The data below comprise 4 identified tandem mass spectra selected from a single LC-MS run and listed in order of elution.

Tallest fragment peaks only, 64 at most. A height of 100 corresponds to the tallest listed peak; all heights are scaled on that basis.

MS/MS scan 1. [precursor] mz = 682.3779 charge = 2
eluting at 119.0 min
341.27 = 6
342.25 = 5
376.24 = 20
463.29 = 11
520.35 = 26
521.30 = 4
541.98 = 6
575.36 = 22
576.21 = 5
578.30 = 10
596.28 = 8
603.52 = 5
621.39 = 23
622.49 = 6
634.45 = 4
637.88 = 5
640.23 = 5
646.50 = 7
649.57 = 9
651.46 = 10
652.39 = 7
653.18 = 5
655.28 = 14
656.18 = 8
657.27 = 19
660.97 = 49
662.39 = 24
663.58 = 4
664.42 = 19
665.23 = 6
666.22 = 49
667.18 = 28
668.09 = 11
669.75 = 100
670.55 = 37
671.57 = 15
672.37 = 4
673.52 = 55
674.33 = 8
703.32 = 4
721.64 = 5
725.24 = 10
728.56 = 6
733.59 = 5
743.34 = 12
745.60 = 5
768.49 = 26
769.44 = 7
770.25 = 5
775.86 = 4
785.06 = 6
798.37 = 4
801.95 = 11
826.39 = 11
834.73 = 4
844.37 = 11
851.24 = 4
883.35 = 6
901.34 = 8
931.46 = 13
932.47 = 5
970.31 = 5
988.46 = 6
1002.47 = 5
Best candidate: TIFAYFTGSK[TMT6plex]
Reliability: 99%
Annotation:
341.27 = 6 n/a
342.25 = 5 n/a
376.24 = 20 y1+
463.29 = 11 y2+
520.35 = 26 y3+
521.30 = 4 y3+ M+1
541.98 = 6 n/a
575.36 = 22 y8++
576.21 = 5 n/a
578.30 = 10 b5-H2O+
596.28 = 8 b5+
603.52 = 5 n/a
621.39 = 23 y4+
622.49 = 6 y4+ M+1
634.45 = 4 n/a
637.88 = 5 n/a
640.23 = 5 n/a
646.50 = 7 n/a
649.57 = 9 n/a
651.46 = 10 n/a
652.39 = 7 n/a
653.18 = 5 n/a
655.28 = 14 n/a
656.18 = 8 n/a
657.27 = 19 n/a
660.97 = 49 n/a
662.39 = 24 n/a
663.58 = 4 n/a
664.42 = 19 n/a
665.23 = 6 n/a
666.22 = 49 n/a
667.18 = 28 n/a
668.09 = 11 n/a
669.75 = 100 n/a
670.55 = 37 n/a
671.57 = 15 n/a
672.37 = 4 n/a
673.52 = 55 precursor-H2O++
674.33 = 8 n/a
703.32 = 4 n/a
721.64 = 5 n/a
725.24 = 10 n/a
728.56 = 6 n/a
733.59 = 5 n/a
743.34 = 12 b6+
745.60 = 5 n/a
768.49 = 26 y5+
769.44 = 7 y5+ M+1
770.25 = 5 n/a
775.86 = 4 n/a
785.06 = 6 n/a
798.37 = 4 n/a
801.95 = 11 n/a
826.39 = 11 b7-H2O+
834.73 = 4 n/a
844.37 = 11 b7+
851.24 = 4 n/a
883.35 = 6 b8-H2O+
901.34 = 8 b8+
931.46 = 13 y6+
932.47 = 5 y6+ M+1
970.31 = 5 n/a
988.46 = 6 b9+
1002.47 = 5 y7+

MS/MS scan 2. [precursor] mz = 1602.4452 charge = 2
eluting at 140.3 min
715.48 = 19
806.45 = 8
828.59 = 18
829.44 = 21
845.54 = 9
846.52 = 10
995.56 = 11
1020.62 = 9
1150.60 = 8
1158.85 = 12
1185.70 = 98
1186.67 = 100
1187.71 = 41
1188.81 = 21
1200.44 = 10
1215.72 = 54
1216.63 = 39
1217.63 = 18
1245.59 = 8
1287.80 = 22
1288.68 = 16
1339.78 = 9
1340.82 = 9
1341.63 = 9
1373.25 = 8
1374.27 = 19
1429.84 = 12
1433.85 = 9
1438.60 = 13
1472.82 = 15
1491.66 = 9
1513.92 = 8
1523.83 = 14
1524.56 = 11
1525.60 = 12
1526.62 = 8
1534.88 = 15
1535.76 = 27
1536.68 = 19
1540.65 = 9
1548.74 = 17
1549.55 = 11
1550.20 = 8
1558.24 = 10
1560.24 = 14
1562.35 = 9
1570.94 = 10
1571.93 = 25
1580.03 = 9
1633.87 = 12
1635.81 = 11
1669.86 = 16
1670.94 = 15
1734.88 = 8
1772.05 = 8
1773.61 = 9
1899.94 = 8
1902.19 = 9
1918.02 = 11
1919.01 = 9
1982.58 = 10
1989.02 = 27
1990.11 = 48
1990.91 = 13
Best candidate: [TMT6plex]-VETGVLK[TMT6plex]PGMVVTFAPVNVTTEVK[TMT6plex] via the M+1 peak
Reliability: 90%
Annotation:
715.48 = 19 b5+
806.45 = 8 y5+
828.59 = 18 b6+
829.44 = 21 n/a
845.54 = 9 n/a
846.52 = 10 n/a
995.56 = 11 n/a
1020.62 = 9 n/a
1150.60 = 8 n/a
1158.85 = 12 n/a
1185.70 = 98 b7+
1186.67 = 100 n/a
1187.71 = 41 n/a
1188.81 = 21 n/a
1200.44 = 10 n/a
1215.72 = 54 y9+
1216.63 = 39 y9+ M+1
1217.63 = 18 n/a
1245.59 = 8 n/a
1287.80 = 22 n/a
1288.68 = 16 n/a
1339.78 = 9 b9+
1340.82 = 9 b9+ M+1
1341.63 = 9 n/a
1373.25 = 8 y22++
1374.27 = 19 n/a
1429.84 = 12 n/a
1433.85 = 9 y11+
1438.60 = 13 n/a
1472.82 = 15 n/a
1491.66 = 9 n/a
1513.92 = 8 n/a
1523.83 = 14 n/a
1524.56 = 11 n/a
1525.60 = 12 n/a
1526.62 = 8 n/a
1534.88 = 15 y12+
1535.76 = 27 n/a
1536.68 = 19 n/a
1540.65 = 9 n/a
1548.74 = 17 n/a
1549.55 = 11 n/a
1550.20 = 8 n/a
1558.24 = 10 n/a
1560.24 = 14 n/a
1562.35 = 9 n/a
1570.94 = 10 n/a
1571.93 = 25 n/a
1580.03 = 9 n/a
1633.87 = 12 y13+
1635.81 = 11 n/a
1669.86 = 16 n/a
1670.94 = 15 n/a
1734.88 = 8 n/a
1772.05 = 8 n/a
1773.61 = 9 n/a
1899.94 = 8 n/a
1902.19 = 9 n/a
1918.02 = 11 n/a
1919.01 = 9 n/a
1982.58 = 10 n/a
1989.02 = 27 n/a
1990.11 = 48 n/a
1990.91 = 13 n/a

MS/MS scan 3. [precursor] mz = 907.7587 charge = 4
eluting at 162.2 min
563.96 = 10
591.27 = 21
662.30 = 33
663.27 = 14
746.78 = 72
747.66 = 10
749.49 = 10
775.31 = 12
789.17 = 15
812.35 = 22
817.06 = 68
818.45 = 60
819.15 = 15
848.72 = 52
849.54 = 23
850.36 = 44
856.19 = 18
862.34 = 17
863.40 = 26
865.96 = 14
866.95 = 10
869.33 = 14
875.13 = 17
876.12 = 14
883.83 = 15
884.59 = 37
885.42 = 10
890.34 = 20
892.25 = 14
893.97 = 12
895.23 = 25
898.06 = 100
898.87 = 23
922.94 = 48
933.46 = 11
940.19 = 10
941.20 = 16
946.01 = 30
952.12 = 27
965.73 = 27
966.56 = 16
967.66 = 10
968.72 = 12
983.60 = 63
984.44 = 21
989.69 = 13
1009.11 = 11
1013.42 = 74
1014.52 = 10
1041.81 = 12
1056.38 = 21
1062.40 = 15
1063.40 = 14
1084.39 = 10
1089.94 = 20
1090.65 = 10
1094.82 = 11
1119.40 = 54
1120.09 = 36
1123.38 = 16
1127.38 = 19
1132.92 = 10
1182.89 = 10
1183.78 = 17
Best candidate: [TMT6plex]-NVQALEIELQSQLALK[TMT6plex]QSLEASLAETEGR via the M+1 peak
Reliability: 85%
Annotation:
563.96 = 10 n/a
591.27 = 21 y5+
662.30 = 33 y6+
663.27 = 14 y6+ M+1
746.78 = 72 n/a
747.66 = 10 n/a
749.49 = 10 n/a
775.31 = 12 y7+
789.17 = 15 n/a
812.35 = 22 n/a
817.06 = 68 n/a
818.45 = 60 n/a
819.15 = 15 n/a
848.72 = 52 n/a
849.54 = 23 n/a
850.36 = 44 n/a
856.19 = 18 n/a
862.34 = 17 y8+
863.40 = 26 n/a
865.96 = 14 n/a
866.95 = 10 n/a
869.33 = 14 n/a
875.13 = 17 n/a
876.12 = 14 n/a
883.83 = 15 n/a
884.59 = 37 b6+
885.42 = 10 b6+ M+1
890.34 = 20 n/a
892.25 = 14 n/a
893.97 = 12 n/a
895.23 = 25 n/a
898.06 = 100 n/a
898.87 = 23 n/a
922.94 = 48 n/a
933.46 = 11 y9+
940.19 = 10 n/a
941.20 = 16 n/a
946.01 = 30 n/a
952.12 = 27 n/a
965.73 = 27 n/a
966.56 = 16 n/a
967.66 = 10 n/a
968.72 = 12 n/a
983.60 = 63 n/a
984.44 = 21 n/a
989.69 = 13 n/a
1009.11 = 11 n/a
1013.42 = 74 n/a
1014.52 = 10 n/a
1041.81 = 12 n/a
1056.38 = 21 n/a
1062.40 = 15 y10+
1063.40 = 14 n/a
1084.39 = 10 n/a
1089.94 = 20 n/a
1090.65 = 10 n/a
1094.82 = 11 n/a
1119.40 = 54 b16++
1120.09 = 36 n/a
1123.38 = 16 n/a
1127.38 = 19 n/a
1132.92 = 10 n/a
1182.89 = 10 n/a
1183.78 = 17 n/a

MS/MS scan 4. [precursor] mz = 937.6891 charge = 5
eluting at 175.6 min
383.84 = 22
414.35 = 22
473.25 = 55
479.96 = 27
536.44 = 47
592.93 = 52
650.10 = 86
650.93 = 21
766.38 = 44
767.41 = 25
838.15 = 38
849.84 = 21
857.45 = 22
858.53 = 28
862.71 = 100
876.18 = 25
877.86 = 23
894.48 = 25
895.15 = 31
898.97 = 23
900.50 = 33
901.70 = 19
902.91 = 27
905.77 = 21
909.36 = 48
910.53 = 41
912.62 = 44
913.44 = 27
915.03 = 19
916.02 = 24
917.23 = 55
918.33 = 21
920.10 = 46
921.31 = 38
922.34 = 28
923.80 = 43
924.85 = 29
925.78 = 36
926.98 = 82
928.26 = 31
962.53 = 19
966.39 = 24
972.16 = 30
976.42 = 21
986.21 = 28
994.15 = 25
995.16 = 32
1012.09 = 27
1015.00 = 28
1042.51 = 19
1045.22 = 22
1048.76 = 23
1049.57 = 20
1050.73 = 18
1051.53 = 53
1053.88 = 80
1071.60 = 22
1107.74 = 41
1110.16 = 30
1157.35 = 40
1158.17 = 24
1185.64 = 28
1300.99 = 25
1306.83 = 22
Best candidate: [TMT6plex]-THLYTLILNPDNSFEILVDQSVVNSGNLLNDM[Oxidation]TPPVNPSR via the M+2 peak
Reliability: 85%
Annotation:
383.84 = 22 y7++
414.35 = 22 n/a
473.25 = 55 y4+
479.96 = 27 b6++
536.44 = 47 b7++
592.93 = 52 b8++
650.10 = 86 b9++
650.93 = 21 n/a
766.38 = 44 y7+
767.41 = 25 y7+ M+1
838.15 = 38 n/a
849.84 = 21 n/a
857.45 = 22 n/a
858.53 = 28 n/a
862.71 = 100 n/a
876.18 = 25 n/a
877.86 = 23 n/a
894.48 = 25 n/a
895.15 = 31 n/a
898.97 = 23 n/a
900.50 = 33 n/a
901.70 = 19 n/a
902.91 = 27 n/a
905.77 = 21 n/a
909.36 = 48 n/a
910.53 = 41 n/a
912.62 = 44 n/a
913.44 = 27 n/a
915.03 = 19 n/a
916.02 = 24 n/a
917.23 = 55 n/a
918.33 = 21 n/a
920.10 = 46 n/a
921.31 = 38 n/a
922.34 = 28 n/a
923.80 = 43 n/a
924.85 = 29 n/a
925.78 = 36 n/a
926.98 = 82 n/a
928.26 = 31 n/a
962.53 = 19 n/a
966.39 = 24 n/a
972.16 = 30 n/a
976.42 = 21 n/a
986.21 = 28 n/a
994.15 = 25 n/a
995.16 = 32 n/a
1012.09 = 27 n/a
1015.00 = 28 n/a
1042.51 = 19 n/a
1045.22 = 22 n/a
1048.76 = 23 n/a
1049.57 = 20 n/a
1050.73 = 18 n/a
1051.53 = 53 n/a
1053.88 = 80 n/a
1071.60 = 22 b7+
1107.74 = 41 b17++
1110.16 = 30 n/a
1157.35 = 40 b18++
1158.17 = 24 n/a
1185.64 = 28 y22++
1300.99 = 25 n/a
1306.83 = 22 n/a

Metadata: Origin (species): Homo sapiens. The sample: strain: OCI-AML3; material: cells. Cleavage enzyme: trypsin. The experiment used CID for fragmentation. Expect fragment mass errors of up to 0.5 m/z.